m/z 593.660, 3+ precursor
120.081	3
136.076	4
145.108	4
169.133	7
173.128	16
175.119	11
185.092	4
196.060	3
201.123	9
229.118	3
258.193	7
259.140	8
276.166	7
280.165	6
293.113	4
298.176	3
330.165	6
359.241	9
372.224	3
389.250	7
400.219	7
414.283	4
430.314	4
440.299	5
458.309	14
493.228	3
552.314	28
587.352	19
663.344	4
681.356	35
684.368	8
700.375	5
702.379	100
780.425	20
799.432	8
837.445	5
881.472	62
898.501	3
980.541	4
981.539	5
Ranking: {"(itraq4)-LTVEDPVTVEYITR": 0.99}
Mods: an iTRAQ 4-plex tag on the N-terminus | Chemical formula: C77[13C]3H131N18[15N]O26 | Theoretical neutral mass: 1777.9584 Da | Order taken from the database: none
Ions assigned: 136.076 imm(Y) | 145.108 tag ion | 173.128 internal TV-CO | 175.119 y1+ | 201.123 internal TV | 229.118 internal VE | 258.193 b1+ | 259.140 y2-NH3+ | 276.166 y2+ | 280.165 internal PVT-H2O | 293.113 internal EY | 298.176 internal PVT | 330.165 internal TVE | 359.241 b2+ | 372.224 y3-NH3+ | 389.250 y3+ | 430.314 a3+ | 440.299 b3-H2O+ | 458.309 b3+ | 493.228 internal TVEY | 552.314 y4+ | 587.352 b4+ | 663.344 y5-H2O+ | 681.356 y5+ | 684.368 b5-H2O+ | 702.379 b5+ | 780.425 y6+ | 799.432 b6+ | 881.472 y7+ | 898.501 b7+ | 980.541 y8+ | 981.539 b8-H2O+

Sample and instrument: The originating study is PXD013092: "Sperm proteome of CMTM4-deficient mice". The sample was prepared from Mus musculus. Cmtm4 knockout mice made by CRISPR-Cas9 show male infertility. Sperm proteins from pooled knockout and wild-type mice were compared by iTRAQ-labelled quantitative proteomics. Recorded for this sample: material: sperm; itraq mix: Cmtm4 knockout and wild type. Peptides were produced with trypsin as the protease. Instrument used: Q Exactive.